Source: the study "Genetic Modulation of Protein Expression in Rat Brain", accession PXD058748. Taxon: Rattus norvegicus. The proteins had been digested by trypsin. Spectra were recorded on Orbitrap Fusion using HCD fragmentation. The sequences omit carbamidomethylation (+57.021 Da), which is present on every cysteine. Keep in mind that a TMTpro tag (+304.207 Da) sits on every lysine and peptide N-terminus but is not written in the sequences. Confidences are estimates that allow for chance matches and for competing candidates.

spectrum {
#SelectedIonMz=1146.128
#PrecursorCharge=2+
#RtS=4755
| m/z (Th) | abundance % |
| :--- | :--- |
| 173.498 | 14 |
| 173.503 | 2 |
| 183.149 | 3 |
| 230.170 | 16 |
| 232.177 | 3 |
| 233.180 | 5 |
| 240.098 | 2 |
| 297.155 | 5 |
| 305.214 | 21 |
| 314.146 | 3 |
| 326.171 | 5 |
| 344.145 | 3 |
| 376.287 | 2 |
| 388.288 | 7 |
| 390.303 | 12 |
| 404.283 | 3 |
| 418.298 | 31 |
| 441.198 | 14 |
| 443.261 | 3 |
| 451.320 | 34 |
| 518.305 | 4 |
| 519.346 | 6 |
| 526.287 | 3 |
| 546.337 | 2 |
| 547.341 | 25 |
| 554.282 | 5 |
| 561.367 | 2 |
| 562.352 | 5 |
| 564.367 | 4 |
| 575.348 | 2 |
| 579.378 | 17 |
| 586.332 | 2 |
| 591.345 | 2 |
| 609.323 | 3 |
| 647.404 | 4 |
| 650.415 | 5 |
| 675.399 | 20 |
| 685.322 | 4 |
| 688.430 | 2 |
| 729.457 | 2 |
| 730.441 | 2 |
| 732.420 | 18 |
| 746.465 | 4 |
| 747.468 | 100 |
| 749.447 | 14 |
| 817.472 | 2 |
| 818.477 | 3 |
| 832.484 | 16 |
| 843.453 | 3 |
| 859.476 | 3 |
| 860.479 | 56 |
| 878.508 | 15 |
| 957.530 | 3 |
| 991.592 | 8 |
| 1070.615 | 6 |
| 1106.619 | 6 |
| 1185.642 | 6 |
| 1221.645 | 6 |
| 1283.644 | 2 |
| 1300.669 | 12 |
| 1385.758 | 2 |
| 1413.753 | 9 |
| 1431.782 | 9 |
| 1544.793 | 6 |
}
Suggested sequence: LEQGQPIDDLMPAQK - 99%
Chemical formula: C88[13C]14H169N21[15N]4O31S | Calculated mass: 2290.2488 Da | Share of listed intensity explained: 82% | Backbone bonds with an ion: 14 of 14 | Organism: Rattus norvegicus | Order taken from the database: none
Matched peaks: 747.468 y4+, 860.479 b5+, 451.320 y1+, 418.298 b1+, 547.341 b2+, 305.214 cleaved tag, 675.399 b3+, 732.420 b4+, 579.378 y2+, 832.484 a5+, 878.508 y5+, 441.198 internal PIDD, 1300.669 b9+, 390.303 a1+, 1413.753 b10+, 1431.782 y10+, 991.592 y6+, 1544.793 b11+, 1070.615 b7+, 1185.642 b8+, 1106.619 y7+, 1221.645 y8+, 519.346 a2+, 650.415 y3+, 554.282 internal PIDDL, 562.352 y2-NH3+, 326.171 internal PID, 297.155 internal PAQ, 685.322 internal PIDDLM, 647.404 a3+, 344.145 internal IDD, 314.146 internal QGQ, 843.453 b5-NH3+, 957.530 b6+, 730.441 y4-NH3+, 729.457 y4-H2O+, 1385.758 a10+, 561.367 y2-H2O+, 1283.644 b9-NH3+